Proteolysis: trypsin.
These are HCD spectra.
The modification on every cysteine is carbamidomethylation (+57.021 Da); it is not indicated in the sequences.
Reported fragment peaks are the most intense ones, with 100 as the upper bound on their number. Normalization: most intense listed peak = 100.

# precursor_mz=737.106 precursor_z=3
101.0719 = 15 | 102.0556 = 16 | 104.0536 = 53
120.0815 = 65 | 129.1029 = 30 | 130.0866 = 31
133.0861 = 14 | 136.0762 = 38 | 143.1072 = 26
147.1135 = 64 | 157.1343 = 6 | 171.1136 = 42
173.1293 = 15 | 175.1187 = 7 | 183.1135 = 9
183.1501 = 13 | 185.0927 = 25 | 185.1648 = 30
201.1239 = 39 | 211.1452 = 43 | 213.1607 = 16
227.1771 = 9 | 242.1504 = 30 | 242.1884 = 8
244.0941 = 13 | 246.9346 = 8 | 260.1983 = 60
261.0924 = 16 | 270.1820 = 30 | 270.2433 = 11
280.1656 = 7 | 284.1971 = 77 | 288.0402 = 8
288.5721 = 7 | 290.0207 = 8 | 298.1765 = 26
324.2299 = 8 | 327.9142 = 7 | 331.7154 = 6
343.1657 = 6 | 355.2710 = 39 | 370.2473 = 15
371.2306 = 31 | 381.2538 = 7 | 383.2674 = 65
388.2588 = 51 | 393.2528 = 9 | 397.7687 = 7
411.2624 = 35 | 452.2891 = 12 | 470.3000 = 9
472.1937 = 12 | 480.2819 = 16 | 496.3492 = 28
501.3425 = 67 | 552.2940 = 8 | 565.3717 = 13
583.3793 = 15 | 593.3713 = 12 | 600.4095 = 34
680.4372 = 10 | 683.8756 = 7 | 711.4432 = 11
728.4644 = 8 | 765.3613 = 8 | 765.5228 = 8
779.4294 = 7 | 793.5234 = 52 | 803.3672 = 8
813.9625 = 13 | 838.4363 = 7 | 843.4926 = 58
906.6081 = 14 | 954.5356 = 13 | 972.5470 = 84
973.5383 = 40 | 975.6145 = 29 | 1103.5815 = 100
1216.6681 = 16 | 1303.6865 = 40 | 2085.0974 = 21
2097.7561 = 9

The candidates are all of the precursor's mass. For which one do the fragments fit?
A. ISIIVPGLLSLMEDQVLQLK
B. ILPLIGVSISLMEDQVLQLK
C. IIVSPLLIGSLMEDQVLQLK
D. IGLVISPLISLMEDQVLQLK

Option: D; peptide: IGLVISPLISLMEDQVLQLK.

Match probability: 99%
Peaks accounted for:
147.1135	y1
260.1983	y2
388.2588	y3
501.3425	y4
600.4095	y5
728.4644	y6
843.4926	y7
972.5470	y8
1103.5815	y9
552.2940	y9²⁺
1216.6681	y10
1303.6865	y11
813.9625	y14²⁺
171.1136	b2
284.1971	b3
383.2674	b4
496.3492	b5
583.3793	b6
680.4372	b7
793.5234	b8
906.6081	b9
129.1029	y1-H2O
130.0866	y1-NH3
242.1884	y2-H2O
370.2473	y3-H2O
371.2306	y3-NH3
711.4432	y6-NH3
954.5356	y8-H2O
565.3717	b6-H2O
355.2710	a4
765.5228	a8
173.1293	internal-IS-CO
183.1135	internal-IS-H2O
183.1501	internal-PL-CO
185.0927	internal-SP
185.1648	internal-LV-CO
201.1239	internal-IS
211.1452	internal-PL
213.1607	internal-LV
227.1771	internal-LI
242.1504	internal-LQ
244.0941	internal-DQ
261.0924	internal-ME
270.1820	internal-GLV
280.1656	internal-ISP-H2O
298.1765	internal-ISP
324.2299	internal-PLI
343.1657	internal-DQV
411.2624	internal-ISPL
101.0719	Q immonium
102.0556	E immonium
104.0536	M immonium